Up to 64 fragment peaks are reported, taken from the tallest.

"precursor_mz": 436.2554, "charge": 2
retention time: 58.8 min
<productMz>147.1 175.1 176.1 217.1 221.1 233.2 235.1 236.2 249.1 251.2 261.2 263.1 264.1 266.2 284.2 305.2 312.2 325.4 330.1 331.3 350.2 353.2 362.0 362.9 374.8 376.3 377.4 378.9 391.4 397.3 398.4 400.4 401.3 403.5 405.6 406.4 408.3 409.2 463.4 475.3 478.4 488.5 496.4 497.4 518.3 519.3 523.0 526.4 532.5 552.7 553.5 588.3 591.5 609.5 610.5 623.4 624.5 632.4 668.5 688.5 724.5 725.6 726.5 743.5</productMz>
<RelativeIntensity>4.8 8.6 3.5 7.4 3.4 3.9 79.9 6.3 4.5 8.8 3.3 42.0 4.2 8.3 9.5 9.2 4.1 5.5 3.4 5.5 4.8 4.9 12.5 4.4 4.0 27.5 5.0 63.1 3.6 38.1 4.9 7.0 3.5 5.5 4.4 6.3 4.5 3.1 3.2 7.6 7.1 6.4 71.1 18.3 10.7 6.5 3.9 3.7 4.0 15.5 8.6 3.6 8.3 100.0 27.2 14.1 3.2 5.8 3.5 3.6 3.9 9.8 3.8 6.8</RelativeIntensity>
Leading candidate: DFLVLHK
Probability: 99%
Alternative assignments: n/a
Modified residues: none
Cleavages seen: 6 of 6
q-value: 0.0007
Protein's organism: Mesomycoplasma hyopneumoniae
Neutral mass: 870.496 Da
Order not fixed by the main ion series: none
Peak identities: y1 147.1 | y2 284.2 | y3 397.3 | y4 496.4 | y5 609.5 | y5++ 305.2 | y6++ 378.9 | b2 263.1 | b3 376.3 | b4 475.3 | b5 588.3 | b6 725.6 | y2-H2O 266.2 | y4-H2O 478.4 | y5-H2O 591.5 | a2 235.1 | b3 iso1 377.4 | y3 iso1 398.4 | y4 iso1 497.4 | y5 iso1 610.5 | b6 iso1 726.5

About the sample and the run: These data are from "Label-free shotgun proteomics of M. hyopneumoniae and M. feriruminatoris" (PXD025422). The study's record names Mesomycoplasma hyopneumoniae 232 and Mycoplasma feriruminatoris. Recorded for this sample: strain: 232; material: cells; medium: Hayflick medium without glucose with 0.5% sodium pyruvate; time: 48 h growth. Proteins were subjected to digestion with trypsin. The measurements used LTQ Orbitrap Velos as the mass spectrometer and CID for fragmentation. MS2 resolution: low (0.5 m/z tolerance).